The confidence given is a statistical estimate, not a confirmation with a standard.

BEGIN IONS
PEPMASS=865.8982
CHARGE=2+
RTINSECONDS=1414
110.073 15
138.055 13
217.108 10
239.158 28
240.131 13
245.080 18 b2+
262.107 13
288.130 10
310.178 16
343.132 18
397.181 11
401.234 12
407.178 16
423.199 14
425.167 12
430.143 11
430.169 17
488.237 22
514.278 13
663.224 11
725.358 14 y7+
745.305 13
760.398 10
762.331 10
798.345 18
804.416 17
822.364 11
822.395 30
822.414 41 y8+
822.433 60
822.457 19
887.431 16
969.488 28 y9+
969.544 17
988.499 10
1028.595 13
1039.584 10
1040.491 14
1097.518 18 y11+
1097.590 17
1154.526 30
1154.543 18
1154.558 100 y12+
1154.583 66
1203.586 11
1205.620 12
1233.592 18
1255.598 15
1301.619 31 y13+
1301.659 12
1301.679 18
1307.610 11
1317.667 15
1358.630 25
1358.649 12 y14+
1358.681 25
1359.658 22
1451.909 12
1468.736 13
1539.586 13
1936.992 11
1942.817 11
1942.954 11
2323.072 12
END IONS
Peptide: DEQGFGGAFPARSFSTG
Confidence: very strong
Modified residues: none; Formula: C76H107N21O26; Theoretical neutral mass: 1729.7696 Da; Backbone bonds with an ion: 8 of 16; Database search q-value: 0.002; From protein: Mitochondrial outer membrane protein SLC25A46 (SLC25A46, Q96AG3); Precursor neutral mass: 1729.782 Da; Order not shown by the fragments: D1-E2, G7-A8, A11-G17

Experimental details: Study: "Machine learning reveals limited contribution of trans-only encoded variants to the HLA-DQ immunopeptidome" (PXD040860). The sample under study is from Homo sapiens. The sample: run type: fraction series; strain: IHW09090; material: HLA-homozygous B lymphoblastoid cells; medium: RPMI with 15% fetal bovine serum and sodium pyruvate; extract: HLA-DQ-bound peptides (SPVL3 antibody affinity eluate); fraction: RP-HPLC fraction 21. The spectra come from peptides that were not subjected to protease digestion. Run on TripleTOF 5600.